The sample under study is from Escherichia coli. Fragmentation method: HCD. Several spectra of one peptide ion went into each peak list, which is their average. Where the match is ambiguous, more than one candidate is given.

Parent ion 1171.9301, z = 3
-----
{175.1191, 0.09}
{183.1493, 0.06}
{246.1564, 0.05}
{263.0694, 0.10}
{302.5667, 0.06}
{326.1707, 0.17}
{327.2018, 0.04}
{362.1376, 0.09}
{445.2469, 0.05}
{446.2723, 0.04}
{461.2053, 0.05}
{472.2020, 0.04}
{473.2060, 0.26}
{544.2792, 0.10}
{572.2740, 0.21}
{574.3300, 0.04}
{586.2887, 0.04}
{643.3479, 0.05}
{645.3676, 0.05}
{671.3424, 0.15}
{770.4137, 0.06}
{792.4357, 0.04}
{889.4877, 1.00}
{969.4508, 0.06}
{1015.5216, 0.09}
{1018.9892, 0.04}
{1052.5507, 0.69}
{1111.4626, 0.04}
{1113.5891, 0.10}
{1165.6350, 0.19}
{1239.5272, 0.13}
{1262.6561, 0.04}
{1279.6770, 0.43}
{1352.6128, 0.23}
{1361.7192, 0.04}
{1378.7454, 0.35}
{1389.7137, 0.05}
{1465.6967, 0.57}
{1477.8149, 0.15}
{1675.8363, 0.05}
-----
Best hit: GLDDAIMEEHQILPIDM(ox)VVVNLYPFAQTVAR - 0.99
Formula: C157H249N39O48S2
Monoisotopic mass: 3512.7684 Da
Bonds covered: 19 of 30
Order not shown by the fragments: G1-A5, I6-H10, P14-I15, D16-M17, T28-V29
Peak identities: y1 (175.12); y2 (246.16); int DM(ox) (263.07); int PID (326.17); int VNL (327.20); int DM(ox)V (362.14); y8^2+ (445.25); y4 (446.27); int DM(ox)VV (461.21); b5 (472.20); int PIDM(ox) (473.21); int PIDM(ox)V (572.27); y5 (574.33); y6 (645.37); int PIDM(ox)VV (671.34); y7 (792.44); y8 (889.49); b17^2+ (969.45); b18^2+ (1018.99); y9 (1052.55); b10 (1111.46); y10 (1165.64); b11 (1239.53); y11-17 (1262.66); y11 (1279.68); b12 (1352.61); y12 (1378.75); b13 (1465.70); y13 (1477.81); b15 (1675.84)